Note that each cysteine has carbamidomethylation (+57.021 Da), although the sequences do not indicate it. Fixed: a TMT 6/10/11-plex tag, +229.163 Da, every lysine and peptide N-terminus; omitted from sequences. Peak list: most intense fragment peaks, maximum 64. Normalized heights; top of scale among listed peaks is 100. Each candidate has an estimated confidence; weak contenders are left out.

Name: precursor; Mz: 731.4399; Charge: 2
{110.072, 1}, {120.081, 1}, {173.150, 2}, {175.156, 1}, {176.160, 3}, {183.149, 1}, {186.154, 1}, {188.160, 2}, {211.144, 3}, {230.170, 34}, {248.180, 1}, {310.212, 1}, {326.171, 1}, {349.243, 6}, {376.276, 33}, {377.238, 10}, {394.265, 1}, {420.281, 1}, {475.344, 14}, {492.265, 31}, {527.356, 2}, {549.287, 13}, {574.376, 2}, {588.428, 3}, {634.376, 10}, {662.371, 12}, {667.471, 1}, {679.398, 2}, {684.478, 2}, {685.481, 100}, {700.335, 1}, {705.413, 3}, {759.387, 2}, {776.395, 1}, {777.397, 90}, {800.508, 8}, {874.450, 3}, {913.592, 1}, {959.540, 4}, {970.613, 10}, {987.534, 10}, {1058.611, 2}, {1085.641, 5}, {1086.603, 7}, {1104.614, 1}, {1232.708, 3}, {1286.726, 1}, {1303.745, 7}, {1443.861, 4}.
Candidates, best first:
#1 FDGIDPLVK (prob. 99%)
PTMs: only the fixed ones | Mass error: +0.5 ppm | Intensity explained: 91% | Cleavages seen: 8 of 8 | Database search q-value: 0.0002 | Precursor neutral mass: 1460.865 Da
Identified fragments:
- 120.081: imm F
- 183.149: internal PL-CO
- 211.144: internal PL
- 230.170: whole tag
- 310.212: internal PLV
- 326.171: internal IDP
- 349.243: a1
- 376.276: y1
- 377.238: b1
- 475.344: y2
- 492.265: b2
- 549.287: b3
- 588.428: y3
- 634.376: a4
- 662.371: b4
- 667.471: y4-H2O
- 685.481: y4
- 759.387: b5-H2O
- 777.397: b5
- 800.508: y5
- 874.450: b6
- 913.592: y6
- 959.540: a7
- 970.613: y7
- 987.534: b7
- 1058.611: a8
- 1085.641: y8
- 1086.603: b8

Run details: This one is from Staphylococcus aureus. Sample conditions: tmt mix: ticagrelor doses and temperatures (2D thermal proteome profiling). The proteins had been digested by trypsin. The instrument in this experiment was Q Exactive.